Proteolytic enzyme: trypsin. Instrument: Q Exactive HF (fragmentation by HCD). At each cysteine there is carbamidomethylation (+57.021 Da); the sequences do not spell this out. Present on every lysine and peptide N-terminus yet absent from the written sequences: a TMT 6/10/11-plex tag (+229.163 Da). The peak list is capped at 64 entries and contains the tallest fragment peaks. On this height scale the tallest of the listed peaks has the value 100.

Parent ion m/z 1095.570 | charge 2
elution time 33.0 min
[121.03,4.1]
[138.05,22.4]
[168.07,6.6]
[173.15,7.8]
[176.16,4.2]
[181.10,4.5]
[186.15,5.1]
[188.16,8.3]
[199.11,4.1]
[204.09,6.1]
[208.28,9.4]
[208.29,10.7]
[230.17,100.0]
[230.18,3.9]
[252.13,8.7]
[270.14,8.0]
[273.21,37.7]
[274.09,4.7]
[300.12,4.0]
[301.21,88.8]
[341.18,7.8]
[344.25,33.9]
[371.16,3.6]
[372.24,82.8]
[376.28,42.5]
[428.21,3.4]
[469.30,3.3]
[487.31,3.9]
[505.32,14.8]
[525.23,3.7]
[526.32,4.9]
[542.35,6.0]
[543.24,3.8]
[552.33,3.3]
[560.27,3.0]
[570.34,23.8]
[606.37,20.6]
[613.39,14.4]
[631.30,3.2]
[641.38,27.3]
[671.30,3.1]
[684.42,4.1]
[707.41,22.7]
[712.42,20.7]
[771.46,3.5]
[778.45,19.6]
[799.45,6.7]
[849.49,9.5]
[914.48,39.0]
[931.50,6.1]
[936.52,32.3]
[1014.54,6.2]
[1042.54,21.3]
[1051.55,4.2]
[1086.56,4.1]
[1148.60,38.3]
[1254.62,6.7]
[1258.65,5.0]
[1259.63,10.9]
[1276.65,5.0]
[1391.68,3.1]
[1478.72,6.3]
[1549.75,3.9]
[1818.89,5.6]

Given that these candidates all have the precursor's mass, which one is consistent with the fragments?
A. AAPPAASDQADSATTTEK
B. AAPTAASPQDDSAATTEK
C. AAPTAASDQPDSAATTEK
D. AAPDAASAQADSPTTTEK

Candidate C. For the b and y ions, the match counts are 8 for A, 20 for B, 24 for C and 8 for D.

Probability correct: 99%
Peak identities: 181.10 (int(PT-H2O)), 199.11 (int(PT)), 230.17 (tag ion), 252.13 (int(APT-H2O)), 270.14 (int(APT)), 273.21 (a1), 300.12 (int(PDS)), 301.21 (b1), 341.18 (int(APTA)), 344.25 (a2), 371.16 (int(PDSA)), 372.24 (b2), 376.28 (y1), 428.21 (int(PTAAS)), 469.30 (b3), 487.31 (y2-H2O), 505.32 (y2), 542.35 (a4), 543.24 (int(PTAASD)), 552.33 (b4-H2O), 570.34 (b4), 606.37 (y3), 613.39 (a5), 641.38 (b5), 684.42 (a6), 707.41 (y4), 712.42 (b6), 771.46 (a7), 778.45 (y5), 799.45 (b7), 849.49 (y6), 914.48 (b8), 936.52 (y7), 1014.54 (a9), 1042.54 (b9), 1051.55 (y8), 1086.56 (p-H2O^2), 1148.60 (y9), 1254.62 (b11), 1258.65 (y10-H2O), 1259.63 (y10-NH3), 1276.65 (y10), 1391.68 (y11), 1478.72 (y12), 1549.75 (y13), 1818.89 (y16)